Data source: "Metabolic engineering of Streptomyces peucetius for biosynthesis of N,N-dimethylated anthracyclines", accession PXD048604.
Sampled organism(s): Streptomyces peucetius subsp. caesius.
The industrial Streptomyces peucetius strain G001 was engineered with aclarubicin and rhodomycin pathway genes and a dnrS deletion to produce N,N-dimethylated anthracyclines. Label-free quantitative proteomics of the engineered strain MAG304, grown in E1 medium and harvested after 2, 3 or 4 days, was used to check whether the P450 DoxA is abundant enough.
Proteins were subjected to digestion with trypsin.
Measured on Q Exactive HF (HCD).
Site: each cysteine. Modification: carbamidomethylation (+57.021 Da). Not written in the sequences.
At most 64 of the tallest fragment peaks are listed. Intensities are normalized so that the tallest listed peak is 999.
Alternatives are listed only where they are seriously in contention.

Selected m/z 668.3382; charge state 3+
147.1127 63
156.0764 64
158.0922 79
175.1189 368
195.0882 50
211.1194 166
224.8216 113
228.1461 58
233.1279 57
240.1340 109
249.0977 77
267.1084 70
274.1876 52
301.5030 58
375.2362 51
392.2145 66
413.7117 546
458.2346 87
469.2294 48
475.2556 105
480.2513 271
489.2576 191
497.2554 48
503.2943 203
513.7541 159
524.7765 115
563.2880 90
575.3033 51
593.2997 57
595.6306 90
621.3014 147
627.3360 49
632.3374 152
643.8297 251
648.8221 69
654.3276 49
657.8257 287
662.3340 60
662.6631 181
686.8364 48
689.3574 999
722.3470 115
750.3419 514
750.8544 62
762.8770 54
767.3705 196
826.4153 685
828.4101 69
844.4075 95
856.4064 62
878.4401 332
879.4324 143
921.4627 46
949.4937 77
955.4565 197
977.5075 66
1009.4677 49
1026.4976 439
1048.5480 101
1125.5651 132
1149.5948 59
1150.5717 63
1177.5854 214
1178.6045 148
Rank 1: ARETYEKVAEHGEQTVR
Estimated confidence: secure
Formula: C84H135N27O30 | Theoretical neutral mass: 2001.9868 Da | Mass error: +3.0 ppm | Share of listed intensity explained: 80% | Protein match: Heparin-binding hemagglutinin (OGH68_16720, A0ABY6I8D3) | Protein positions: 115-131 | Species: Streptomyces peucetius | Measured neutral mass: 2001.993 Da | Order taken from the database: A1-R2, E3-T4
Annotation: [(158.0922, "y1-NH3"), (175.1189, "y1"), (195.0882, "internal HG"), (211.1194, "b2-NH3"), (228.1461, "b2"), (249.0977, "internal EH-H2O"), (267.1084, "internal EH"), (274.1876, "y2"), (375.2362, "y3"), (413.7117, "y7++"), (458.2346, "b4"), (469.2294, "y8-H2O++"), (480.2513, "b8-H2O++"), (489.2576, "b8++"), (503.2943, "y4"), (513.7541, "y9++"), (524.7765, "b9++"), (563.2880, "y10++"), (621.3014, "b5"), (627.3360, "y11++"), (632.3374, "y5"), (648.8221, "b11-H2O++"), (657.8257, "b11++"), (662.3340, "p-H2O+++"), (662.6631, "p-NH3+++"), (689.3574, "y6"), (722.3470, "a6"), (750.3419, "b6"), (750.8544, "b13++"), (826.4153, "y7"), (856.4064, "b15-H2O++"), (878.4401, "b7"), (879.4324, "y15-H2O++"), (955.4565, "y8"), (977.5075, "b8"), (1009.4677, "y9-NH3"), (1026.4976, "y9"), (1048.5480, "b9"), (1125.5651, "y10"), (1149.5948, "a10"), (1177.5854, "b10")]